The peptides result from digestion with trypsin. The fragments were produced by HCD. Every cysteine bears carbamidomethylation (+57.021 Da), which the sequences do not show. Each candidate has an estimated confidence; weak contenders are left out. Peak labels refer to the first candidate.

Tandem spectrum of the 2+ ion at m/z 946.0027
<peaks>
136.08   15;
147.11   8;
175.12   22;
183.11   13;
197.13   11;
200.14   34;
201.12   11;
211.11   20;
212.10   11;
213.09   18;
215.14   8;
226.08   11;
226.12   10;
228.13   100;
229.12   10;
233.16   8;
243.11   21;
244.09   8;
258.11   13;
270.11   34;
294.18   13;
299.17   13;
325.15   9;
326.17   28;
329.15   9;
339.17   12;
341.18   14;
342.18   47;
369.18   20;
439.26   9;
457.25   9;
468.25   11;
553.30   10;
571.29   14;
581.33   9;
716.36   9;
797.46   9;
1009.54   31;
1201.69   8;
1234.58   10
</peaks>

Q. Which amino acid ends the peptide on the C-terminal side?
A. That is lysine (K).

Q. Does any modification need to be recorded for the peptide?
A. None to report.

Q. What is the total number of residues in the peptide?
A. Its length is 17 residues.

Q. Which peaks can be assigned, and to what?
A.
  228.13 b2
  342.18 b3
  200.14 a2
  1009.54 y8
  326.17 int(PDL)
  243.11 int(QN)
  211.11 b2-NH3
  213.09 int(PD)
  136.08 immonium Y
  571.29 y4
  294.18 y2
  299.17 int(NIA)
  258.11 int(AAD)
  197.13 int(VP)
  201.12 int(DL-CO)
  229.12 int(DL)
  553.30 int(PDLLN)
  439.26 int(PDLL)
  329.15 int(AADA)
  797.46 y6
  457.25 y3
  716.36 int(PDLLNY)
  325.15 b3-NH3
  147.11 y1

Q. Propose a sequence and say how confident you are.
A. VQNIAADAVPDLLNYFK [very high, 99%]

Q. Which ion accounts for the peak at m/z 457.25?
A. For m/z 457.25, the assignment is y3: the last 3 residues (YFK), charge 1+.